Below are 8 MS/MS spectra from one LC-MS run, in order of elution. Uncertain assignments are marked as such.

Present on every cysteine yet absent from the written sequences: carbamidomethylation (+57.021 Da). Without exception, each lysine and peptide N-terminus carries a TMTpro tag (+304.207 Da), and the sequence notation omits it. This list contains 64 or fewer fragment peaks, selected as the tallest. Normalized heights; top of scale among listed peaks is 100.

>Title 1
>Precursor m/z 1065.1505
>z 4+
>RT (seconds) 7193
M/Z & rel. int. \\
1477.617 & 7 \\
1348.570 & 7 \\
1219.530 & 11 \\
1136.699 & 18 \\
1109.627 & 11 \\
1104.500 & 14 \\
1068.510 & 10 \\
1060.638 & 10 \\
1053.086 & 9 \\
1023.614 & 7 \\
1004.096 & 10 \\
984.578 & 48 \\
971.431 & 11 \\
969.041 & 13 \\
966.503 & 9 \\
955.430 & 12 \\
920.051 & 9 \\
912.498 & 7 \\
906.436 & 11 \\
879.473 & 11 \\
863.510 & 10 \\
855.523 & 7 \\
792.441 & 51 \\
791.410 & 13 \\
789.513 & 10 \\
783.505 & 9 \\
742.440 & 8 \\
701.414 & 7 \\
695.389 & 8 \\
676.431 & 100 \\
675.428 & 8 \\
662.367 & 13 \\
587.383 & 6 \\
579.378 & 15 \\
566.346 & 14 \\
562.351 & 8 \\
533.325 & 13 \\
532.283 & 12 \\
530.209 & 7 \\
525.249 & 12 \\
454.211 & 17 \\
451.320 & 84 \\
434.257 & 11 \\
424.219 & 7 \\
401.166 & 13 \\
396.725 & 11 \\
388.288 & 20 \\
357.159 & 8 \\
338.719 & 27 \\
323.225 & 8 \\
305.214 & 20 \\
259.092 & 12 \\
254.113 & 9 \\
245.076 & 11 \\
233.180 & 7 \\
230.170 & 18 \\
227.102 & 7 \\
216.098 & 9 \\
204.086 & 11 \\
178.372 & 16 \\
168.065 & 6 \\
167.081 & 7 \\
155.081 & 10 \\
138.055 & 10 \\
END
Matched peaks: y1 +K = 451.320 | y2 +Q = 579.378 | y3 +P = 676.431 | y3++ = 338.719 | y4 +I = 789.513 | b1 +E = 434.257 | b2 +V = 533.325 | b3 +E = 662.367 | b4 +E = 791.410 | b5 +D = 906.436 | y2-NH3 = 562.351 | b7-H3PO4 = 1104.500 | b8-H3PO4 = 1219.530 | b9-H3PO4 = 1348.570 | b10-H3PO4 = 1477.617 | precursor-H2O++++ = 1060.638 | tag ion = 305.214
Candidate: EVEEDS(+79.97)EDEEM(+15.99)S(+79.97)EDEDDS(+79.97)S(+79.97)GEEEVVIPQK
Est. probability: 0.90
Competing matches: none in contention
Modifications: phosphorylation on S6, oxidation on M11, phosphorylation on S12, phosphorylation on S18 and phosphorylation on S19
Elemental formula: C147[13C]14H255N33[15N]4O86P4S
Monoisotopic mass: 4256.5740 Da
Observed mass: 4256.573 Da

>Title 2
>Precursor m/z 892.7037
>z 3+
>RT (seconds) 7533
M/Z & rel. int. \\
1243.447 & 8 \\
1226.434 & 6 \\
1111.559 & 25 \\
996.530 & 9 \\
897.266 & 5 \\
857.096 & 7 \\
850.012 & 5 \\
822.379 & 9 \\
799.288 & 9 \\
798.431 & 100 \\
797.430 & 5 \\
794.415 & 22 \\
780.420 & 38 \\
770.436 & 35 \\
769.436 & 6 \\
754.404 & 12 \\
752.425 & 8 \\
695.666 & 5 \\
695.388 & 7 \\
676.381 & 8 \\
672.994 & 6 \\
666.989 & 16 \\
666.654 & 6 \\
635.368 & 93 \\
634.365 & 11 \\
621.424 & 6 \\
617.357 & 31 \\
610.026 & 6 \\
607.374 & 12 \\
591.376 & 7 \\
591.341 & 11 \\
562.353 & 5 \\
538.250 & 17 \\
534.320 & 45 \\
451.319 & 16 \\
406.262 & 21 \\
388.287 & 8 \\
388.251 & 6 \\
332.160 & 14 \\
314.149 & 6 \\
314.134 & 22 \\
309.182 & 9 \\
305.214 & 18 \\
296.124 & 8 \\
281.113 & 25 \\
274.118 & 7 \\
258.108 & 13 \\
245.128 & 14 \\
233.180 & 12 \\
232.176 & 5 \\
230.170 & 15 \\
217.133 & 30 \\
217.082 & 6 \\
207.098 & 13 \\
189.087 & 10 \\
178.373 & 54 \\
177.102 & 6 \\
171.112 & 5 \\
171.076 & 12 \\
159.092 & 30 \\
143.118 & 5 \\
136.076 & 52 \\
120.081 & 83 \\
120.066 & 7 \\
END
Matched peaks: y1 +T = 120.066 | y2 +S = 207.098 | y5 +PFS = 538.250 | b1 +T = 406.262 | b2 +Q = 534.320 | b3 +T = 635.368 | b4 +Y = 798.431 | b6 +PT = 996.530 | b7 +D = 1111.559 | y2-H2O = 189.087 | b3-H2O = 617.357 | b4-H2O = 780.420 | a3 = 607.374 | a4 = 770.436 | int TD = 217.082 | int PF-CO = 217.133 | int PF = 245.128 | int WS = 274.118 | int PTD-H2O = 296.124 | int PTD = 314.134 | int PFS-H2O = 314.149 | int PFS = 332.160 | Imm-F = 120.081 | Imm-Y = 136.076 | Imm-W = 159.092 | tag ion = 305.214
Candidate: TQTYPTDWSDDES(+79.97)NNPFSST
Est. probability: 0.50
Competing matches: TQTYPTDWS(+79.97)DDESNNPFSST, 0.40
Localization is not certain.
Observed mass: 2675.089 Da

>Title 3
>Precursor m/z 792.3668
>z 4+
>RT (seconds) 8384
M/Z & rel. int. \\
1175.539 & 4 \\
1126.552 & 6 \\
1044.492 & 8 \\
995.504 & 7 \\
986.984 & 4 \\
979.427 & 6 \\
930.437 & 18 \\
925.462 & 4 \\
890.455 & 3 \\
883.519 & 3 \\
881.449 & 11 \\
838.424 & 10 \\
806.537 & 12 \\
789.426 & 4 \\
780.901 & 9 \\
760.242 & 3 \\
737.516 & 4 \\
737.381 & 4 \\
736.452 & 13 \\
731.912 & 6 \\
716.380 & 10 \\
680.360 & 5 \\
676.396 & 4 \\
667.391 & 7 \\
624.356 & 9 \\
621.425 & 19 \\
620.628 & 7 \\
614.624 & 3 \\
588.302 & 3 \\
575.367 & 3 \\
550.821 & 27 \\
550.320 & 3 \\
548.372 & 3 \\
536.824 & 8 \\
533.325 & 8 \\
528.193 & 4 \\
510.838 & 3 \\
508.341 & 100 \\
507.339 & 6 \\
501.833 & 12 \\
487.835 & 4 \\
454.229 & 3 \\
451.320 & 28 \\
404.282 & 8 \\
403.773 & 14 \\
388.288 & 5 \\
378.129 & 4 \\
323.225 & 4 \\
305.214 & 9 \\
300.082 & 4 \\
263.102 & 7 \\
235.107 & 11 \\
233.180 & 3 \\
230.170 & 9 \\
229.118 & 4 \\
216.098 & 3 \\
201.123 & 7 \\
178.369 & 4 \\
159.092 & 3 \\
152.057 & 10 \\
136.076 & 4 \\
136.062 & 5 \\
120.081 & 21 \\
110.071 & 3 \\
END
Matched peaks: y1 +K = 451.320 | y2 +G = 508.341 | y3 +I = 621.425 | y4 +D = 736.452 | y5 +F = 883.519 | b1 +K = 737.516 | b4++ +S(+79.97)PV = 550.821 | b5++ +F = 624.356 | b2-H3PO4 = 806.537 | b2-H3PO4++ = 403.773 | b4-H3PO4++ = 501.833 | b5-H3PO4++ = 575.367 | b7-H3PO4++ = 716.380 | b8-H3PO4++ = 780.901 | b11-H3PO4++ = 979.427 | int DL-CO = 201.123 | int DL = 229.118 | int DF-CO = 235.107 | int DF = 263.102 | int DFD = 378.129 | Imm-F = 120.081 | tag ion = 305.214
Candidate: KS(+79.97)PVFS(+79.97)DEDS(+79.97)DLDFDIGK
Est. probability: 0.99
Competing matches: none in contention
Modifications: phosphorylation on S2, phosphorylation on S6 and phosphorylation on S10
Elemental formula: C112[13C]21H210N23[15N]6O52P3
Monoisotopic mass: 3165.4419 Da
Observed mass: 3165.438 Da

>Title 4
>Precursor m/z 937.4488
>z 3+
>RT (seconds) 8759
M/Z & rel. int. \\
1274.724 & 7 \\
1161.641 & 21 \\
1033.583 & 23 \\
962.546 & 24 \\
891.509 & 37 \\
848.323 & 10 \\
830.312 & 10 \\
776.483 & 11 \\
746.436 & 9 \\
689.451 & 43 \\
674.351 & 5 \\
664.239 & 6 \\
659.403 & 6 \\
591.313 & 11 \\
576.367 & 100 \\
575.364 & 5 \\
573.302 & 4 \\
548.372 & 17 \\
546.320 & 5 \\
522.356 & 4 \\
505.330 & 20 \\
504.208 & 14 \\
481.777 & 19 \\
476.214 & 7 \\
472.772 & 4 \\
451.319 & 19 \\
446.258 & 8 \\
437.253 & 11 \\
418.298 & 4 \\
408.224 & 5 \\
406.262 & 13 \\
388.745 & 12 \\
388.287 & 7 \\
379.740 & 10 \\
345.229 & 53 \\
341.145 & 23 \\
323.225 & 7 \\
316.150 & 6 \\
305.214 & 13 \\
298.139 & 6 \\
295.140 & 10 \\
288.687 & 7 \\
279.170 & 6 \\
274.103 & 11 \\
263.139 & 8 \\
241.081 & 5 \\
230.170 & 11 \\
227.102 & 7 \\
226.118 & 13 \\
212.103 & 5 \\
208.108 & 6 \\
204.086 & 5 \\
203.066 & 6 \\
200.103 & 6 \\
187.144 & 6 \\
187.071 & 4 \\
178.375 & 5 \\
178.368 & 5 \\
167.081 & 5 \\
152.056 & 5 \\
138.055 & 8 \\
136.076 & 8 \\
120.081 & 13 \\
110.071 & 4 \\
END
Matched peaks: y2 +LF = 279.170 | y6 = 591.313 | b1 +T = 406.262 | b2 +V = 505.330 | b3 +A = 576.367 | b4 +I = 689.451 | b5 +S = 776.483 | b6 +D = 891.509 | b7 +A = 962.546 | b8 +A = 1033.583 | b9 +Q = 1161.641 | b10 +L = 1274.724 | y6-H2O = 573.302 | y7-H3PO4 = 674.351 | a3 = 548.372 | int DA = 187.071 | int AQ = 200.103 | int SD = 203.066 | int PGG = 212.103 | int PQ = 226.118 | int SDA = 274.103 | int ISD-H2O = 298.139 | int ISD = 316.150 | int PQD = 341.145 | int PQDY = 504.208 | int PQDYC = 664.239 | Imm-F = 120.081 | Imm-Y = 136.076 | tag ion = 305.214
Candidate: TVAISDAAQLPQDYCTT(+79.97)PGGTLF
Est. probability: 0.85
Competing matches: TVAISDAAQLPQDY(+79.97)CTTPGGTLF, 0.05; TVAISDAAQLPQDYCT(+79.97)TPGGTLF, 0.05
Localization is not certain.
Modifications: phosphorylation on T17
Elemental formula: C114[13C]7H190N27[15N]2O43PS
Monoisotopic mass: 2809.3206 Da
Observed mass: 2809.325 Da
Peptide ends: one end was not made by the enzyme

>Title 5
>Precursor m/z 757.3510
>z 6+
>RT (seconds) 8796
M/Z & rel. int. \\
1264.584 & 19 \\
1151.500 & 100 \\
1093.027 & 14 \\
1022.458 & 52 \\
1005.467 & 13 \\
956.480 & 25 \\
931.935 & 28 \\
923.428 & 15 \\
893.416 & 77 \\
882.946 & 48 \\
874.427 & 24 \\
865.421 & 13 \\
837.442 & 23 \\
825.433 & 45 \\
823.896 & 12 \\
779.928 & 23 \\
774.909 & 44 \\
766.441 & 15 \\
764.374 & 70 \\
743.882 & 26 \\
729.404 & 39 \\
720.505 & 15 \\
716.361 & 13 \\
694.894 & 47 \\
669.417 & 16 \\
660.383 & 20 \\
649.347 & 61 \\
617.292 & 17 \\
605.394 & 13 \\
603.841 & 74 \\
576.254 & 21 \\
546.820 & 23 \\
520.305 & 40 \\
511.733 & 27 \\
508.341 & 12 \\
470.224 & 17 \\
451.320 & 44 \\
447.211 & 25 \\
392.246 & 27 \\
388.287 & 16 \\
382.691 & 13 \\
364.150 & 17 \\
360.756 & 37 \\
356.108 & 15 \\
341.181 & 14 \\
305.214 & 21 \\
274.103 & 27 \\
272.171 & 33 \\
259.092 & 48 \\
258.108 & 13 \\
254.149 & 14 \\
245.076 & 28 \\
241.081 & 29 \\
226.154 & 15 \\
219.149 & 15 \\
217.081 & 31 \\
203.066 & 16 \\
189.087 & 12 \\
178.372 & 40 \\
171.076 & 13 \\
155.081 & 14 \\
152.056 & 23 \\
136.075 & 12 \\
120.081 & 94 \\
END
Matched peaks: y1 +K = 451.320 | y3 +LR = 720.505 | y3++ = 360.756 | y6++ +QED = 546.820 | y7++ +N = 603.841 | y8++ +L = 660.383 | y9++ +S(+79.97) = 743.882 | y10++ +C = 823.896 | y11++ +T = 874.427 | y12++ +D = 931.935 | y13++ +F = 1005.467 | b1 +S = 392.246 | b2 +Q = 520.305 | b3 +E = 649.347 | b4 +D = 764.374 | b5 +E = 893.416 | b6 +E = 1022.458 | b7 +E = 1151.500 | b8 +I = 1264.584 | y9-H3PO4++ = 694.894 | y10-H3PO4++ = 774.909 | y11-H3PO4++ = 825.433 | y11-H2O++ = 865.421 | y12-H3PO4++ = 882.946 | y12-NH3++ = 923.428 | y13-H3PO4++ = 956.480 | y16-H3PO4++ = 1093.027 | int PG = 155.081 | int ST-H2O = 171.076 | int ST = 189.087 | int SD = 203.066 | int SE = 217.081 | int EE-H2O = 241.081 | int ED = 245.076 | int PGV = 254.149 | int QE = 258.108 | int EE = 259.092 | int SDA = 274.103 | int SPGV = 341.181 | int SEF = 364.150 | int PGVSE = 470.224 | int PGVSEF = 617.292 | Imm-F = 120.081 | tag ion = 305.214
Candidate: SQEDEEEISTSPGVSEFVSDAFDTCS(+79.97)LNQEDLRK via the M+2 peak
Est. probability: 0.99
Competing matches: none in contention
Modifications: phosphorylation on S26
Elemental formula: C175[13C]14H297N44[15N]4O76PS
Monoisotopic mass: 4536.0660 Da
Observed mass: 4538.062 Da (M+2 peak)

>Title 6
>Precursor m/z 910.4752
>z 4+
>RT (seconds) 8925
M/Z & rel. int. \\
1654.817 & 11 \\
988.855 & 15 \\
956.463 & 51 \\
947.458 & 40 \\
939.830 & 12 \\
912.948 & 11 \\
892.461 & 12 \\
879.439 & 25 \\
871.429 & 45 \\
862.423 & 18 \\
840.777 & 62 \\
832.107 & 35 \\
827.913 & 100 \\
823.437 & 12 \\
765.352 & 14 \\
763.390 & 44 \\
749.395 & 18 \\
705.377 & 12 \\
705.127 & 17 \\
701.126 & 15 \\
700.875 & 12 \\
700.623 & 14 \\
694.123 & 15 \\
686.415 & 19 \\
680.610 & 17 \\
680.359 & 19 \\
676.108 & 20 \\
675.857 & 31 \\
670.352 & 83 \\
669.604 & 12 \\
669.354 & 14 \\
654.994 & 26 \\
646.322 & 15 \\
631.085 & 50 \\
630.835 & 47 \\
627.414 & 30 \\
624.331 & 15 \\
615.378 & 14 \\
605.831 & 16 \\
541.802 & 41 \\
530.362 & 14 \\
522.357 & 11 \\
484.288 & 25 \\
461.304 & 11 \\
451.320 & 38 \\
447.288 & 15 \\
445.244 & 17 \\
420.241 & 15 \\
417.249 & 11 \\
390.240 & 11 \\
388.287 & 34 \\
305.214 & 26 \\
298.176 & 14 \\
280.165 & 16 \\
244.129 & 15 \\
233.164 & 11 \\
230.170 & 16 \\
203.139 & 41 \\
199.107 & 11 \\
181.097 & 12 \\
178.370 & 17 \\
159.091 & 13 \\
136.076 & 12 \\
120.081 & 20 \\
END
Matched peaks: y2 +IA = 203.139 | b1 +D = 420.241 | b3++ +KD = 484.288 | b4++ +D = 541.802 | b5++ +Q = 605.831 | b6++ +E = 670.352 | b7++ +W = 763.390 | b8 +E = 1654.817 | b8++ = 827.913 | b9++ +S = 871.429 | b14+++ = 879.439 | b9-H2O++ = 862.423 | b10-H2O++ = 912.948 | b11-H3PO4++ = 956.463 | int SGV = 244.129 | int PTV-H2O = 280.165 | int PTV = 298.176 | int PTVF = 445.244 | int PPK = 627.414 | Imm-F = 120.081 | Imm-W = 159.091 | tag ion = 305.214
Candidate: DKDDQEWESTS(+79.97)PPKPTVFISGVIA
Est. probability: 0.35
Competing matches: DKDDQEWES(+79.97)TSPPKPTVFISGVIA, 0.25; DKDDQEWEST(+79.97)SPPKPTVFISGVIA, 0.25; something else, 0.15
Localization is not certain.
Observed mass: 3637.872 Da

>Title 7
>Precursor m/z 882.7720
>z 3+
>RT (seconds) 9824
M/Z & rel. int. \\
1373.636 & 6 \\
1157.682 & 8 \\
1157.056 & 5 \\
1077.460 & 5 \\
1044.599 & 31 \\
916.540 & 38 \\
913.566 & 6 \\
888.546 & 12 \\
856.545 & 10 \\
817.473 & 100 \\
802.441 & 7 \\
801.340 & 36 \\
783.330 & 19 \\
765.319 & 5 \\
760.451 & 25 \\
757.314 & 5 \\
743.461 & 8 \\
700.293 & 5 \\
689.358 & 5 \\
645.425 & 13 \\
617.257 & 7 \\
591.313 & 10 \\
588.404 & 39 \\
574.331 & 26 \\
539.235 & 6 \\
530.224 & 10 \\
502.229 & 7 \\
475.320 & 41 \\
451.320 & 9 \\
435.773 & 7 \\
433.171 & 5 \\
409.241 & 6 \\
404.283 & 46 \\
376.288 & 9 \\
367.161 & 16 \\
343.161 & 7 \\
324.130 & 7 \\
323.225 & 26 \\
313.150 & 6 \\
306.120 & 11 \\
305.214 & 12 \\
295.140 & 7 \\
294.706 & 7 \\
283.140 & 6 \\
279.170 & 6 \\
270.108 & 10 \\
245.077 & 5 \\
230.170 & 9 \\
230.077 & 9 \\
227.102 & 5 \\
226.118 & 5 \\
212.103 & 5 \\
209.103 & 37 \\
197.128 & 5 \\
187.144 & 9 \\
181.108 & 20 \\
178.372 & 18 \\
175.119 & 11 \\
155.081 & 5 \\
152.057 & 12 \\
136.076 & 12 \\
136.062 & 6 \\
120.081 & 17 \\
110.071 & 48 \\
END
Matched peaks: y2 +LF = 279.170 | y6 = 591.313 | b1 +V = 404.283 | b2 +A = 475.320 | b3 +L = 588.404 | b4 +G = 645.425 | b5 +D = 760.451 | b6 +G = 817.473 | b7 +V = 916.540 | b8 +Q = 1044.599 | b9 +L = 1157.682 | a1 = 376.288 | a7 = 888.546 | int PG = 155.081 | int PGG = 212.103 | int GDG = 230.077 | int PGD = 270.108 | int PGGT = 313.150 | int LGDG = 343.161 | int PPGD = 367.161 | int PGDY = 433.171 | int PPGDY = 530.224 | int PPGDYS = 617.257 | Imm-F = 120.081 | Imm-Y = 136.076 | tag ion = 305.214
Candidate: VALGDGVQLPPGDYSTT(+79.97)PGGTLF
Est. probability: 0.55
Competing matches: VALGDGVQLPPGDYS(+79.97)TTPGGTLF, 0.25; VALGDGVQLPPGDYST(+79.97)TPGGTLF, 0.10; VALGDGVQLPPGDY(+79.97)STTPGGTLF, 0.05
Localization is not certain.
Observed mass: 2645.294 Da

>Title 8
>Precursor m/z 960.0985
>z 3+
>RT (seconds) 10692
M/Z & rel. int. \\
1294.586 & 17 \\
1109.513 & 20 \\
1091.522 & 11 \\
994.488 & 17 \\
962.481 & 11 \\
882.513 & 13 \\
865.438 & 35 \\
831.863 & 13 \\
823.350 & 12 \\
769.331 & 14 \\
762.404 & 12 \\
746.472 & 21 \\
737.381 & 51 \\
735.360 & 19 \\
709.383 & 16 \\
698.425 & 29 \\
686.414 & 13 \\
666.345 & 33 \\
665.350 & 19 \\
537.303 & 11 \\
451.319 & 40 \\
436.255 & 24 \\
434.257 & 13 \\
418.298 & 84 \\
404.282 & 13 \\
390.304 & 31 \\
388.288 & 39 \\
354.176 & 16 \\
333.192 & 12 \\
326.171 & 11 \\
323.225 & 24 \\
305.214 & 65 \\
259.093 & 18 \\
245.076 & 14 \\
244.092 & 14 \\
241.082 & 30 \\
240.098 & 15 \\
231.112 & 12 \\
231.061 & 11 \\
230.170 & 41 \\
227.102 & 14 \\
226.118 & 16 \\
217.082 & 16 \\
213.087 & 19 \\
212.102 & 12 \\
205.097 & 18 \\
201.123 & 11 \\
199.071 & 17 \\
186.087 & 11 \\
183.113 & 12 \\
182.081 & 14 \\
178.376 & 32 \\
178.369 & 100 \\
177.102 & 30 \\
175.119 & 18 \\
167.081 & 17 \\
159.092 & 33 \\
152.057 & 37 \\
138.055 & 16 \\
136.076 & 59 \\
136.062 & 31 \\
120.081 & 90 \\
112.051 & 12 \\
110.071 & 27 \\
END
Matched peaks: y1 +Y = 182.081 | b1 +M = 436.255 | b2 +T = 537.303 | b3 +E = 666.345 | b4 +A = 737.381 | b5 +Q = 865.438 | b6 +E = 994.488 | b7 +D = 1109.513 | b9 +GQ = 1294.586 | a4 = 709.383 | Imm-F = 120.081 | Imm-Y = 136.076 | tag ion = 305.214
Candidate: MTEAQEDGQSTS(+79.97)ELIGQFGVGFY
Est. probability: 0.35
Competing matches: MTEAQEDGQS(+79.97)TSELIGQFGVGFY, 0.20; MTEAQEDGQST(+79.97)SELIGQFGVGFY, 0.15; MTEAQEDGQSTSELIGQFGVGFY(+79.97), 0.15
Localization is not certain.
Observed mass: 2877.274 Da

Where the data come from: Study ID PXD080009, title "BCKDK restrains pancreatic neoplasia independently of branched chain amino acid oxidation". Derived from Mus musculus. Pancreas ground under liquid nitrogen, lysed with SDC, S-trap tryptic digestion, TMTpro 16-plex labelling, Fe-NTA phosphopeptide enrichment, nanoLC Orbitrap Fusion Lumos with FAIMS, DDA hrMS2. Sample conditions: material: pancreas tissue; extract: phosphopeptide enrichment (Fe-NTA). Digestion was done with trypsin. Acquisition details: instrument Orbitrap Fusion Lumos, fragmentation HCD.